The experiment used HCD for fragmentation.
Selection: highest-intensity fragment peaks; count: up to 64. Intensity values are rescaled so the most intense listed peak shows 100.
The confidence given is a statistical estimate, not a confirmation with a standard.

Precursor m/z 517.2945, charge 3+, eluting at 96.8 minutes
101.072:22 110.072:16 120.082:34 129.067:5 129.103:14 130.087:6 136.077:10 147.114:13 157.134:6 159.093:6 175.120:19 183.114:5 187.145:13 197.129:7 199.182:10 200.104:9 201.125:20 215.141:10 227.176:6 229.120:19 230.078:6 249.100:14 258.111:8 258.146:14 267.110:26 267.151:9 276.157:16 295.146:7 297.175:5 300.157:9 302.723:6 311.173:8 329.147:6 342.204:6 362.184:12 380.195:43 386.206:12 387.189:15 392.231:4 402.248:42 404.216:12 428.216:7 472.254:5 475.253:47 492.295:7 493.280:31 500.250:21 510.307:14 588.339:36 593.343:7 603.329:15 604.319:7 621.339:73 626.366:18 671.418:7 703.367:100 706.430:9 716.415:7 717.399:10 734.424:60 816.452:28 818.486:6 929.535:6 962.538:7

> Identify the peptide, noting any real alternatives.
{"EHLLQLLDLAQEK": 0.99}

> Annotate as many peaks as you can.
147.114 [y1] | 276.157 [y2] | 404.216 [y3] | 475.253 [y4] | 588.339 [y5] | 703.367 [y6] | 816.452 [y7] | 929.535 [y8] | 267.110 [b2] | 380.195 [b3] | 493.280 [b4] | 621.339 [b5] | 311.173 [b5^2+] | 734.424 [b6] | 962.538 [b8] | 129.103 [y1-H2O] | 130.087 [y1-NH3] | 258.146 [y2-H2O] | 386.206 [y3-H2O] | 387.189 [y3-NH3] | 249.100 [b2-H2O] | 362.184 [b3-H2O] | 603.329 [b5-H2O] | 716.415 [b6-H2O] | 717.399 [b6-NH3] | 593.343 [a5] | 706.430 [a6] | 199.182 [internal LL-CO] | 200.104 [internal AQ] | 201.125 [internal LD-CO] | 227.176 [internal LL] | 229.120 [internal LD] | 258.111 [internal QE] | 300.157 [internal DLA] | 329.147 [internal AQE] | 342.204 [internal LLD] | 428.216 [internal DLAQ] | 492.295 [internal HLLQ] | 101.072 [imm(Q)] | 110.072 [imm(H)]

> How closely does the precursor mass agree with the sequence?
The mass error is +6.8 ppm, as the calculated m/z is 517.2910.